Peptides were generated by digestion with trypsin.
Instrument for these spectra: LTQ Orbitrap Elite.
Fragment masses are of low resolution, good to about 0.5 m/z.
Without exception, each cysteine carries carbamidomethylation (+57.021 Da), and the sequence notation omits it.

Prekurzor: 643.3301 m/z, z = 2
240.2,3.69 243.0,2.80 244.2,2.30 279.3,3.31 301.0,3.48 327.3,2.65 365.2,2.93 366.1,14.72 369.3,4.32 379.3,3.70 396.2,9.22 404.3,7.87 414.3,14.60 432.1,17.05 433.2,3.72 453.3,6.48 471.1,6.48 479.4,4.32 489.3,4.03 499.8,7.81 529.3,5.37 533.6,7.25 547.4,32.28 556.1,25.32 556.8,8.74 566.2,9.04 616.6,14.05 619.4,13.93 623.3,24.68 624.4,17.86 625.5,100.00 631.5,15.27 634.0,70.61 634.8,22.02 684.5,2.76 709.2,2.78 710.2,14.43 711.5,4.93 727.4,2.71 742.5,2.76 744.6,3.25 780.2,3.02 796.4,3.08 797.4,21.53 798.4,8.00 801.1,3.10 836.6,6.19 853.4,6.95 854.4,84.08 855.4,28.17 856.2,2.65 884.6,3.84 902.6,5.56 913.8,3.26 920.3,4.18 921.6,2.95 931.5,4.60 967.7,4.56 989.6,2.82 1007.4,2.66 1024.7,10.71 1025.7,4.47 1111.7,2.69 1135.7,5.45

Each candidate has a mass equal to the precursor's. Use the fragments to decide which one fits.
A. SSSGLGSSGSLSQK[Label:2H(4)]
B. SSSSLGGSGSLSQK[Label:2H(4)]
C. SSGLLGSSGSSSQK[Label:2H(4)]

SSSGLGSSGSLSQK[Label:2H(4)], labeled A. Matching the b and y ions to the spectrum gives 17 for A, 12 for B and 11 for C.

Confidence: confident
Fragment ions: 854.4 -> y9, 634.0 -> p-H2O++, 547.4 -> y12-H2O++, 855.4 -> y9 isotope, 556.1 -> y12++, 623.3 -> y6, 797.4 -> y8, 432.1 -> b5, 366.1 -> y3, 414.3 -> b5-H2O, 710.2 -> y7, 1024.7 -> y11, 566.2 -> y5, 798.4 -> y8 isotope, 471.1 -> b6-H2O, 1025.7 -> y11 isotope, 920.3 -> b11, 489.3 -> b6, 433.2 -> b5 isotope, 301.0 -> b4-H2O, 1111.7 -> y12